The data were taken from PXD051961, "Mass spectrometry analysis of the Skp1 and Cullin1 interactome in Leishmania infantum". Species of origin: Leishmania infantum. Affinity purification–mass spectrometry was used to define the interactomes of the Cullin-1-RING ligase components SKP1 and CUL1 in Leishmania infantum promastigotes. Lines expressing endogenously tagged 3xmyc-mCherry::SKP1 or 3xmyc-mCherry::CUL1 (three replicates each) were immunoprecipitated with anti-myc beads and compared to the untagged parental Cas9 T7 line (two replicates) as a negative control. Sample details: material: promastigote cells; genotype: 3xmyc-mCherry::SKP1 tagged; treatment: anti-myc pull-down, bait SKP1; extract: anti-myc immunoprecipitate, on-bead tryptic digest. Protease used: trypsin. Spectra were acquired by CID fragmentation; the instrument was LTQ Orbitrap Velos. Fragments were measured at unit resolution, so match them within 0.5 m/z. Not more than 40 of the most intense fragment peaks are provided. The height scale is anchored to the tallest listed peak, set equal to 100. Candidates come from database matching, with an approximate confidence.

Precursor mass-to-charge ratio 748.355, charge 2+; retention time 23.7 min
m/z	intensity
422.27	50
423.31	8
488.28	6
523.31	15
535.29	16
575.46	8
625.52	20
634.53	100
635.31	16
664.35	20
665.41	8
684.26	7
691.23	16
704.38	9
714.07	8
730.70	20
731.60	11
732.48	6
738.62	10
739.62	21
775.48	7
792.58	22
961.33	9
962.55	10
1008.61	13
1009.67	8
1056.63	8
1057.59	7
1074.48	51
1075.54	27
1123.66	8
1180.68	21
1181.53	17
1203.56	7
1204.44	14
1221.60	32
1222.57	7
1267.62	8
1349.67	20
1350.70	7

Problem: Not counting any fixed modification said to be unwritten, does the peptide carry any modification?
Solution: No, none.

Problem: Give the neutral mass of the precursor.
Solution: The neutral mass is 1494.695 Da, from (m/z − 1.00728) × 2.

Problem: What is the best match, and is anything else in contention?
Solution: DLSGDSEQELFQK 0.99

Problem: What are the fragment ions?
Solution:
y11++ 634.53
b10 1074.48
y3 422.27
b11 1221.60
b10 M+1 1075.54
y6 792.58
prec-H2O++ 739.62
y10 1180.68
b12 1349.67
y5 664.35
y11-H2O++ 625.52
y10 M+1 1181.53
y4 535.29
y12++ 691.23
b11-NH3 1204.44
y8 1008.61
b9 961.33
b7 704.38
b6 575.46
y3 M+1 423.31
y5 M+1 665.41
b10-H2O 1056.63
y9 1123.66
y11 1267.62
y8 M+1 1009.67
b11 M+1 1222.57
y6-NH3 775.48
b11-H2O 1203.56
b12 M+1 1350.70
b5 488.28